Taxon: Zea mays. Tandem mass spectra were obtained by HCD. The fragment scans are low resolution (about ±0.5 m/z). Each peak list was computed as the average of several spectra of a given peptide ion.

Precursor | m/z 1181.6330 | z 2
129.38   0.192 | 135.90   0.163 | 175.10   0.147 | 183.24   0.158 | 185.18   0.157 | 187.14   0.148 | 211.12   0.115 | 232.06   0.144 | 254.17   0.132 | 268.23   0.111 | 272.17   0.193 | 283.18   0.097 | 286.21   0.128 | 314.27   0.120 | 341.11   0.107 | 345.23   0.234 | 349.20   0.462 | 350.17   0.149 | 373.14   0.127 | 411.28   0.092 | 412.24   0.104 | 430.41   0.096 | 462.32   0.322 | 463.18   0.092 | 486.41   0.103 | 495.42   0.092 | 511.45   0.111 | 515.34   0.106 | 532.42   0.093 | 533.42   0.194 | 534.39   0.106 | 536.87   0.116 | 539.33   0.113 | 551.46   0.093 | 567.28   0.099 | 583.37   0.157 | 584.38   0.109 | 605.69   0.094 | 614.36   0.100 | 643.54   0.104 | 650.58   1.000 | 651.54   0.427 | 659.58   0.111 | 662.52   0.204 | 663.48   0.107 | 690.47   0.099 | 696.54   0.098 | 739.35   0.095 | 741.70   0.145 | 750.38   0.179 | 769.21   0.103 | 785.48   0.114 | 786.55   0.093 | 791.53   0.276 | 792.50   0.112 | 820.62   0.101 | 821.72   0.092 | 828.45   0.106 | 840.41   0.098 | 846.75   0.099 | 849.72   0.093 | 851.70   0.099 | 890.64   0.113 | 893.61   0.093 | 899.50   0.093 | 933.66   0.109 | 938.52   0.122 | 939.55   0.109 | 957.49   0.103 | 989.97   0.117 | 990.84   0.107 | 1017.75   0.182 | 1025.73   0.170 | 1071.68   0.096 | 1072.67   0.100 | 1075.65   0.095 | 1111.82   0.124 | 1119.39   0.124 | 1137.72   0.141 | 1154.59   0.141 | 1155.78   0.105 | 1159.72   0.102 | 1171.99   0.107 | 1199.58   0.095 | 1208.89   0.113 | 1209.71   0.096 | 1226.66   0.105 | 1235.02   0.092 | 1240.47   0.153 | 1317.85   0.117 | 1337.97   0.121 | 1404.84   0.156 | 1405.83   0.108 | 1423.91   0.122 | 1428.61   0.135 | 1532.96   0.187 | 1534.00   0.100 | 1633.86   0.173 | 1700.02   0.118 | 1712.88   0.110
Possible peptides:
1) LVHLAEEFSQSMGLAVPPAIPR (prob. 0.99)
Formula: C107H172N28O30S; Monoisotopic mass: 2361.2515 Da; Matched intensity: 21%; Bonds covered: 9 of 21; Order not fixed by the main ion series: L1-V2, H3-E6, E7-F8, S9-Q10, S11-G13, A15-V16, P17-I20
Assigned peaks: y1 175.10; a2 185.18; y2-18 254.17; y2 272.17; y6 650.58; y6 isotope 651.54; y8 820.62; y9 933.66; y20(2+) 1075.65; b10 1154.59; b10 isotope 1155.78; y14 1423.91; y16 1700.02; b16 1712.88